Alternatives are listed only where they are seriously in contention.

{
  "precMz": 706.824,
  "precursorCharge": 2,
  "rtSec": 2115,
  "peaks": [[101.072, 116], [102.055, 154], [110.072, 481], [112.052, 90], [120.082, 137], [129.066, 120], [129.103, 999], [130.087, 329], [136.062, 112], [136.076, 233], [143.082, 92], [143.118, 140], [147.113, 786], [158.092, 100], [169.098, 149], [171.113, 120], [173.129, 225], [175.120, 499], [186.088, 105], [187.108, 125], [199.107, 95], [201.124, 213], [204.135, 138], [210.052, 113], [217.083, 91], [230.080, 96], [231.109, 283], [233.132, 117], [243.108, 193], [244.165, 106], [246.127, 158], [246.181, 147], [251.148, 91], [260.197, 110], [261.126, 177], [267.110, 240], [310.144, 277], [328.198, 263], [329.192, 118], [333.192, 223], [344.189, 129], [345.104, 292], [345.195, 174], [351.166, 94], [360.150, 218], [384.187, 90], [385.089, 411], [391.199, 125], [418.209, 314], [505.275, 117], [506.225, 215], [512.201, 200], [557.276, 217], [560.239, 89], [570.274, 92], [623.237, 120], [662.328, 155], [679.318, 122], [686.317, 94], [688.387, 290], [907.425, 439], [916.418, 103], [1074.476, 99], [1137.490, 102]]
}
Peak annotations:
101.072	imm. Q
120.082	imm. F
129.103	y1-H2O
130.087	y1-NH3
147.113	y1
310.144	y2
391.199	b3
506.225	b4
512.201	y4
560.239	y10-H2O(2+)
623.237	y5-NH3
907.425	y8
1137.490	y10
Rank 1: KFDDPAVQSDM[+31.9898]K [fairly high]
Mods: dioxidation on M11 | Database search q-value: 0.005 | Source protein: Heat shock protein hsp-1 (hsp-1, P09446) | Residues: 77-88 | Protein's organism: Caenorhabditis elegans | Residues whose order the peaks leave open: K1-F2, P5-Q8, S9-D10

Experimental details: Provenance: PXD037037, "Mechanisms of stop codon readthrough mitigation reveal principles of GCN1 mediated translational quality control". The study covers Caenorhabditis elegans and Homo sapiens. Proteins were cut into peptides with trypsin. Instrument = Q Exactive HF; fragmentation = HCD.